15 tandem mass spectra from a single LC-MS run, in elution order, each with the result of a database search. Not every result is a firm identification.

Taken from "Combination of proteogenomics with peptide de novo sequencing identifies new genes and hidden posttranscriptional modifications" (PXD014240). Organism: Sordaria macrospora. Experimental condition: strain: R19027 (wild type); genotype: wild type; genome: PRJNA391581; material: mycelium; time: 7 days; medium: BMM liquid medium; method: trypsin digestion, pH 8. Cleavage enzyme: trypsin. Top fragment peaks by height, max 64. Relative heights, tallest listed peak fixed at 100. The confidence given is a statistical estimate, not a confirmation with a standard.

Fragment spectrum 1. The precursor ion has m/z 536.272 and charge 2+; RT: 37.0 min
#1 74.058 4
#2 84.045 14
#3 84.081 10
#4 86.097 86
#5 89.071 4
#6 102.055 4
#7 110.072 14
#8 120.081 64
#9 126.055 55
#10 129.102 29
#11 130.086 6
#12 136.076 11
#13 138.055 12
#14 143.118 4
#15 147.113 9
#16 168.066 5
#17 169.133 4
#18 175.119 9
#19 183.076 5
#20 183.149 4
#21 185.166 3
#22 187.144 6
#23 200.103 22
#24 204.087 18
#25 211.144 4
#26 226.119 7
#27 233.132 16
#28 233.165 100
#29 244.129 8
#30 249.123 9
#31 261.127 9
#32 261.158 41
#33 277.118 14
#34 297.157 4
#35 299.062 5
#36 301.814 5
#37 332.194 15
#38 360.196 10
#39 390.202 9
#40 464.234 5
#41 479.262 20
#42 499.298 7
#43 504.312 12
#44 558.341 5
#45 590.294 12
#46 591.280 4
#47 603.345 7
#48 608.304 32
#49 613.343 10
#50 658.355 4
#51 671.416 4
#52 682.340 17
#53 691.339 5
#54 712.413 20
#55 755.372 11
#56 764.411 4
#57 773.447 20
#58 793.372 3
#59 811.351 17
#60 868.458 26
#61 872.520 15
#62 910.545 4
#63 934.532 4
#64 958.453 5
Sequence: not identified

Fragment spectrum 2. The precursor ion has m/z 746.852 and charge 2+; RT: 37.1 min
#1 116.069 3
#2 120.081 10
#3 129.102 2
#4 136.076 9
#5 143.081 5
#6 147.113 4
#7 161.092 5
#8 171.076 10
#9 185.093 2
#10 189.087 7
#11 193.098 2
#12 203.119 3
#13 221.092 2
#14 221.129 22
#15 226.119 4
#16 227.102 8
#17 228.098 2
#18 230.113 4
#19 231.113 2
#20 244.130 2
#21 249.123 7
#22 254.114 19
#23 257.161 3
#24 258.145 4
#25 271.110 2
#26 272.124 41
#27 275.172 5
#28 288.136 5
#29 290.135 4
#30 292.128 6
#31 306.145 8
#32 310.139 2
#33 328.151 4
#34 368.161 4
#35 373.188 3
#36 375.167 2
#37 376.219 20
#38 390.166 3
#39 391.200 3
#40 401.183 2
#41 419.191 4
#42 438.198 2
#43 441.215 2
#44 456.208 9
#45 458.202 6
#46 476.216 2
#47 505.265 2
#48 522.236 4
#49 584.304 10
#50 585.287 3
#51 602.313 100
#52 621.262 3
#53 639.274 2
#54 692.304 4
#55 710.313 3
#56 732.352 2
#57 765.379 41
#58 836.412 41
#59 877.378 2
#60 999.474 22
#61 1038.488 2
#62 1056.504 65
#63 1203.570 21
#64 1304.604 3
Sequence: not identified

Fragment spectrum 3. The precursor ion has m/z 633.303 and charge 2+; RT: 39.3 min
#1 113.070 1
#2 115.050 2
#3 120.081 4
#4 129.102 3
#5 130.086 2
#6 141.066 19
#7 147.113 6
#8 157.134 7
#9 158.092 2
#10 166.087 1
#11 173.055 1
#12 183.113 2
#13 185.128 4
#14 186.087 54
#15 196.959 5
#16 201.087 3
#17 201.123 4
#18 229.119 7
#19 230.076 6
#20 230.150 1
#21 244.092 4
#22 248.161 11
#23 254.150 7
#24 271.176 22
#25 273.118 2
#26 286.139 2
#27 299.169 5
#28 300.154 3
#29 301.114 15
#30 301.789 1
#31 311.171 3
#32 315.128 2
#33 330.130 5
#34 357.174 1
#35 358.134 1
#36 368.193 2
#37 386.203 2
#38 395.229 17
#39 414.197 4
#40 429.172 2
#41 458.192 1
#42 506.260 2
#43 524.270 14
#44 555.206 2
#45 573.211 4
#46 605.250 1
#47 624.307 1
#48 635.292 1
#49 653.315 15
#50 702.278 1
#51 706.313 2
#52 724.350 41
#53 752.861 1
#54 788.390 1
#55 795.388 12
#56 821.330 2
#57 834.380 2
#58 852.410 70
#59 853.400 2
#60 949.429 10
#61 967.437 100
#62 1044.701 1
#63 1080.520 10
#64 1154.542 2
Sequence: unidentified

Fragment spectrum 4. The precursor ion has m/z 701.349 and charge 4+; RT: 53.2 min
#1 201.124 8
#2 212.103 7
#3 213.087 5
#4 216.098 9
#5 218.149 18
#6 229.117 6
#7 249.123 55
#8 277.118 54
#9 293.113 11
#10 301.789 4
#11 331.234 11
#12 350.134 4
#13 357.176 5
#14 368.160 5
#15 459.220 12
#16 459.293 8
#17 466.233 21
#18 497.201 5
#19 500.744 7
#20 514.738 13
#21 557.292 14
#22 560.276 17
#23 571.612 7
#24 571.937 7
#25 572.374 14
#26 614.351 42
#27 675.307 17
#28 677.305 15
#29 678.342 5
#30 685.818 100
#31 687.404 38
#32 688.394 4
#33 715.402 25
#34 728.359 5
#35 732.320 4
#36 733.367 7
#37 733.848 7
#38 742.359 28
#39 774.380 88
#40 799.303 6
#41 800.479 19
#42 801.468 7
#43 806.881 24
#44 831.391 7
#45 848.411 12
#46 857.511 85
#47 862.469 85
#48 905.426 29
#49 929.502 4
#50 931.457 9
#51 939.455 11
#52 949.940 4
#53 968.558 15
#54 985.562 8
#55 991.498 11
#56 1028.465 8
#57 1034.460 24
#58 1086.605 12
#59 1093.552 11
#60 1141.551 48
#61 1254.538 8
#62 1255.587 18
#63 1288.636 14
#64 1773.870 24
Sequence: unidentified

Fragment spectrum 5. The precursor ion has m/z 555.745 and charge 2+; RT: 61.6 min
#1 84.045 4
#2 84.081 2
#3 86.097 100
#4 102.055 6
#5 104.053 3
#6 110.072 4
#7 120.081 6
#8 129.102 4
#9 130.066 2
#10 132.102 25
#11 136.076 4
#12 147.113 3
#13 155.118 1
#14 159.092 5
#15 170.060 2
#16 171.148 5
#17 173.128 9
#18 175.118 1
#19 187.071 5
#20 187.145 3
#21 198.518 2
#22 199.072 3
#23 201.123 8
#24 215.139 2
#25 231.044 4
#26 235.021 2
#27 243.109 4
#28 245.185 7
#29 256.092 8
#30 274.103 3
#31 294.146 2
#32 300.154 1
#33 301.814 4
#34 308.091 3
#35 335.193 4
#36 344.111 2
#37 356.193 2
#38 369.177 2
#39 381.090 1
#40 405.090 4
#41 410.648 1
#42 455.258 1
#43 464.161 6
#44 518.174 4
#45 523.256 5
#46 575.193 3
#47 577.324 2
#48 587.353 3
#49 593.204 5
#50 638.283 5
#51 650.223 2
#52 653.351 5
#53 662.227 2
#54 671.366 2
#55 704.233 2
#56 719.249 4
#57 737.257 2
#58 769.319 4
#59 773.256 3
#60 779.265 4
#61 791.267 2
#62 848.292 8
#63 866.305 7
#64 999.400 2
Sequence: unknown

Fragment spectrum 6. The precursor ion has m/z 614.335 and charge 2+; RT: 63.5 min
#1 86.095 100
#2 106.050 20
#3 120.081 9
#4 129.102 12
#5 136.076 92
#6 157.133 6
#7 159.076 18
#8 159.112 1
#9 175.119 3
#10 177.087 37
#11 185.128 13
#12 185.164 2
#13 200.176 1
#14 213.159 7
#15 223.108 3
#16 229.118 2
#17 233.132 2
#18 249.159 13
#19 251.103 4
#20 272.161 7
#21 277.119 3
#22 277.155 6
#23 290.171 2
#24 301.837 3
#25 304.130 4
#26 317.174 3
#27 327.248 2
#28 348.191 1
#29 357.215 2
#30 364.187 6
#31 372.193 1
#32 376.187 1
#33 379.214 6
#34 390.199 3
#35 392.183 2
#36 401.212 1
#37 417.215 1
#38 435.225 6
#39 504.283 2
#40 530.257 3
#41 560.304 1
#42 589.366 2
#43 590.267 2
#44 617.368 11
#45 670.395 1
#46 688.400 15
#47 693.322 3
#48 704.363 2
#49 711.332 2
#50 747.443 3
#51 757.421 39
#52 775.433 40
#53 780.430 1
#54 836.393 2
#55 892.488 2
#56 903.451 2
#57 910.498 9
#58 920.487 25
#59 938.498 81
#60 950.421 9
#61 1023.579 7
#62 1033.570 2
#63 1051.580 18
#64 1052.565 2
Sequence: no reliable match

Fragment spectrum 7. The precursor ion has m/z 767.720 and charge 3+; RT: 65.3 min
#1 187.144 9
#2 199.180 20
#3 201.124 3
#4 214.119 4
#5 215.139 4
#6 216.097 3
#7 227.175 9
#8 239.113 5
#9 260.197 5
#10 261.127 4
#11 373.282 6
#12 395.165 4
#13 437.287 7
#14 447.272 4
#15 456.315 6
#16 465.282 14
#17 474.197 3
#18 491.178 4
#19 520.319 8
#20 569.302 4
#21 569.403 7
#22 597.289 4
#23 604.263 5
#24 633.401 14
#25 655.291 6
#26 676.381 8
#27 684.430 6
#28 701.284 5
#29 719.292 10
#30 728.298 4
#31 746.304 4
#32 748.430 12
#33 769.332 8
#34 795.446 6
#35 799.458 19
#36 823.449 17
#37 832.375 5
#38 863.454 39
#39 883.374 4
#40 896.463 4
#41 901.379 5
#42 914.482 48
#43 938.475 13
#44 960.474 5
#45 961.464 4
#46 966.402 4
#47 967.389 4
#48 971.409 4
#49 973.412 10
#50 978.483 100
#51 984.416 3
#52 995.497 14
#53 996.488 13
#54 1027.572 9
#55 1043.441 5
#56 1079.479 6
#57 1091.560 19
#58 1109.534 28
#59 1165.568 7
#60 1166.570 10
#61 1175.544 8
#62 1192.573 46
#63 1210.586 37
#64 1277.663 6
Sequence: no reliable match
Some peaks fit a peptide that may have been co-isolated: IITHPNFNGNTLDNDIM[Oxidation]LIK (3+, m/z 767.06): 227.175 is b2 | 260.197 is y2 | 373.282 is y3 | 465.282 is b4 | 520.319 is y4 | 633.401 is y5 | 676.381 is b6 | 748.430 is y6 | 823.449 is b7

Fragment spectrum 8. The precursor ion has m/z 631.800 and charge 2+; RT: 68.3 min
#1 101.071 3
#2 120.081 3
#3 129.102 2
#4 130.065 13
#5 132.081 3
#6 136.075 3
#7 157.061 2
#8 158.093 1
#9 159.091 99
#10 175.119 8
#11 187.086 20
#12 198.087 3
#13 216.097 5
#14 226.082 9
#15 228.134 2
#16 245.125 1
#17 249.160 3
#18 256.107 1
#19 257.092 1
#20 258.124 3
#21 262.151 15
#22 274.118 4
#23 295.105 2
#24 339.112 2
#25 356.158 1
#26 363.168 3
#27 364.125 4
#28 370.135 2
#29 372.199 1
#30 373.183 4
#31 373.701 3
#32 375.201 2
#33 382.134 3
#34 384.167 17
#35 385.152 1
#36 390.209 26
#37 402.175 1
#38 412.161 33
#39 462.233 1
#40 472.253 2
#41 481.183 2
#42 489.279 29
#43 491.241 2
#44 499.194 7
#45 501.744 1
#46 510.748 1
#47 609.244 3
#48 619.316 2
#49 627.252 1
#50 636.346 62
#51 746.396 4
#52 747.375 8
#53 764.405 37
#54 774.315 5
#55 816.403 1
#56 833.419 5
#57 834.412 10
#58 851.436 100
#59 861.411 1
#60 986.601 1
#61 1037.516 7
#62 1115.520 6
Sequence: no peptide assigned

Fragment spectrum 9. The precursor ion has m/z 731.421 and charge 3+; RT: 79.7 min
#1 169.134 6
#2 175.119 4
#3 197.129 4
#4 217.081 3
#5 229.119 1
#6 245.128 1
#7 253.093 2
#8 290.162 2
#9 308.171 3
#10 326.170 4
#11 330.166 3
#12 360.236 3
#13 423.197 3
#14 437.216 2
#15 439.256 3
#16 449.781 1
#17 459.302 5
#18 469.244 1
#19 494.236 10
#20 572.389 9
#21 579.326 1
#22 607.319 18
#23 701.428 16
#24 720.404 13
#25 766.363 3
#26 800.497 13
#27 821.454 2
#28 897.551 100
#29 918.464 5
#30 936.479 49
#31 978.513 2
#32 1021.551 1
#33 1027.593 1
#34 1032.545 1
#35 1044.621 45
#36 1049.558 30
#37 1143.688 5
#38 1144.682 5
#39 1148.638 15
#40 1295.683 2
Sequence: no confident match

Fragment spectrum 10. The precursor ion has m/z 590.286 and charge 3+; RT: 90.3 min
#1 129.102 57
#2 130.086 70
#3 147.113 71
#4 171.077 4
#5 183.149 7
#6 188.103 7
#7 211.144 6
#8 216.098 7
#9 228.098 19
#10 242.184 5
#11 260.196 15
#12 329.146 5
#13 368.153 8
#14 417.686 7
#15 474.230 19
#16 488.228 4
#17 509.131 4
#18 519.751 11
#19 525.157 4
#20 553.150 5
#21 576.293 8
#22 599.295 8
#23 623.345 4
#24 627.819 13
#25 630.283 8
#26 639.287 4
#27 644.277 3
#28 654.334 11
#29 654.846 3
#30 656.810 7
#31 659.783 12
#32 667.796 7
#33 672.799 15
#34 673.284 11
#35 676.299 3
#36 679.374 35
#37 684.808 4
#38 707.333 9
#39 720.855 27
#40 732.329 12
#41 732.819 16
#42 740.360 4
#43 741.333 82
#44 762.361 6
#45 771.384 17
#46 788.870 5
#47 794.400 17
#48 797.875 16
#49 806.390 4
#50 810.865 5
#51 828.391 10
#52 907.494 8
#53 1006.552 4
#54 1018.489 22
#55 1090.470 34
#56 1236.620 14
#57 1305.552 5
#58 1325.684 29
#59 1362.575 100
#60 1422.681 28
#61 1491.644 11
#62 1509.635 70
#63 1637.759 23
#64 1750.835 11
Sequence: none found

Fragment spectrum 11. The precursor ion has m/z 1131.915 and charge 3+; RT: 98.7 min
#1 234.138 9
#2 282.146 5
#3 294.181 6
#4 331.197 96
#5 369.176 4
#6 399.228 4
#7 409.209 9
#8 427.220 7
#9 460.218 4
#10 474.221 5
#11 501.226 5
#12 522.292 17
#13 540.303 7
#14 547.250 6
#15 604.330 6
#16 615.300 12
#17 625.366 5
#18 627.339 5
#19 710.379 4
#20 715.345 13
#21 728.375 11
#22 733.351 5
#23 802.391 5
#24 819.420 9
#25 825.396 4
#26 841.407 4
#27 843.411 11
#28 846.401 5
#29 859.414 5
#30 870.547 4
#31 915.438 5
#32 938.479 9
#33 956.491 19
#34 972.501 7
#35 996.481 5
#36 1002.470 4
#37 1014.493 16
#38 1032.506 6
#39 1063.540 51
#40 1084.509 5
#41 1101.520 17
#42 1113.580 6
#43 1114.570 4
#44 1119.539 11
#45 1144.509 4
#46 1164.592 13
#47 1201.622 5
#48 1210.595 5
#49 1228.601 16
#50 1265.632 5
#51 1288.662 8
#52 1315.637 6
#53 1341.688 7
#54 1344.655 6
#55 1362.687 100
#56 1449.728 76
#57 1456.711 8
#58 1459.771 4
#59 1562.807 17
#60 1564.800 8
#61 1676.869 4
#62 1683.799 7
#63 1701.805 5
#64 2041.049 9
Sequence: no reliable match

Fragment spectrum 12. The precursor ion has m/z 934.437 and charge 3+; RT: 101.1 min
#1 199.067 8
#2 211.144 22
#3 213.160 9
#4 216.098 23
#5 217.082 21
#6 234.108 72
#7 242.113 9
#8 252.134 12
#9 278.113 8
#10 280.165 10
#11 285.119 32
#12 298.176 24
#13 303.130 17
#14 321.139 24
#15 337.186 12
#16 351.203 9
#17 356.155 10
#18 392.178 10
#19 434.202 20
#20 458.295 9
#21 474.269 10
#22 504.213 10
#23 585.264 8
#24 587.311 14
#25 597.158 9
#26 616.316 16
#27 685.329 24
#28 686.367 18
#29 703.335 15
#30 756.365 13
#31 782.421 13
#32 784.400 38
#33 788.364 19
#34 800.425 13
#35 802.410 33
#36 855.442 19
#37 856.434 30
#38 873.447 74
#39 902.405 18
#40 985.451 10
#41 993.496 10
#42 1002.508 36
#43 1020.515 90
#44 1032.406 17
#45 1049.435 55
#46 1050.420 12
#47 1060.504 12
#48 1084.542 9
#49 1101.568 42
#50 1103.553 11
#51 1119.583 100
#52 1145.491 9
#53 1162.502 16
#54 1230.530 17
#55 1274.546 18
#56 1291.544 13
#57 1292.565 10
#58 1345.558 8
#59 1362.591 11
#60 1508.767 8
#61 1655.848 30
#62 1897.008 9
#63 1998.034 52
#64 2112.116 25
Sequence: no confident match

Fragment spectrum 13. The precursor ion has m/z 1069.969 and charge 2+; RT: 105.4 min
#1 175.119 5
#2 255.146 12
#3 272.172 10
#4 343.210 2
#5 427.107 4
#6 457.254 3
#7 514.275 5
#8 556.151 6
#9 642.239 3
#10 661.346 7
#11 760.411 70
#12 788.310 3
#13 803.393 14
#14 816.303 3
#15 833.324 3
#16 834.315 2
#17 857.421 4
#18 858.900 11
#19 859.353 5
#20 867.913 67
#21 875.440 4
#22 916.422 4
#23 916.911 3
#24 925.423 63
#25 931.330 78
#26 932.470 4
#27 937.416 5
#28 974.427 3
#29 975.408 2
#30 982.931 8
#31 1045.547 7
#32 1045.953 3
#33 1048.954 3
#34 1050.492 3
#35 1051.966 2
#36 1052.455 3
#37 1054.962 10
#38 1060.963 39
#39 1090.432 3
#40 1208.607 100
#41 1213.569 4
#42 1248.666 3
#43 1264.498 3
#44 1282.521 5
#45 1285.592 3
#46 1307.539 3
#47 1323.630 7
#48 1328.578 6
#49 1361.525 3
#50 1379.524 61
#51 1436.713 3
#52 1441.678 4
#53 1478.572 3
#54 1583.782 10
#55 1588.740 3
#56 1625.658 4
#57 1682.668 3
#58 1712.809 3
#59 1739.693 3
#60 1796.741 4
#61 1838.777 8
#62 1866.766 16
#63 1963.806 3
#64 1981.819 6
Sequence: unknown

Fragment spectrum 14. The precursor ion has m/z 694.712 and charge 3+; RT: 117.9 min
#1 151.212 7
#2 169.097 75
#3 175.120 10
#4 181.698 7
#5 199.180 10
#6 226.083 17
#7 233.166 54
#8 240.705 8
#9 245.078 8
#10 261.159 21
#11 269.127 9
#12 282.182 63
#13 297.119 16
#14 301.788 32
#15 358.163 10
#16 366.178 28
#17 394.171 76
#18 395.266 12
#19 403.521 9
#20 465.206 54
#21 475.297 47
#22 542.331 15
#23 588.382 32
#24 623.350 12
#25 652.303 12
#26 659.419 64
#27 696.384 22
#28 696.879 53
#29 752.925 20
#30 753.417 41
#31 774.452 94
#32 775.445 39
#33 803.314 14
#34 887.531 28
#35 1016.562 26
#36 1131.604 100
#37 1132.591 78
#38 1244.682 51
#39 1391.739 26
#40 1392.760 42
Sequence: unassigned

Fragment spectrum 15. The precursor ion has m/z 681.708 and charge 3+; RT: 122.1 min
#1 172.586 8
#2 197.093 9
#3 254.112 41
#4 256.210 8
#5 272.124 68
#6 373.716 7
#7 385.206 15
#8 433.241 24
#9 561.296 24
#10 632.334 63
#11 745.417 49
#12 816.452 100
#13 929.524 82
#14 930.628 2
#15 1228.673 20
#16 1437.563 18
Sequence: unidentified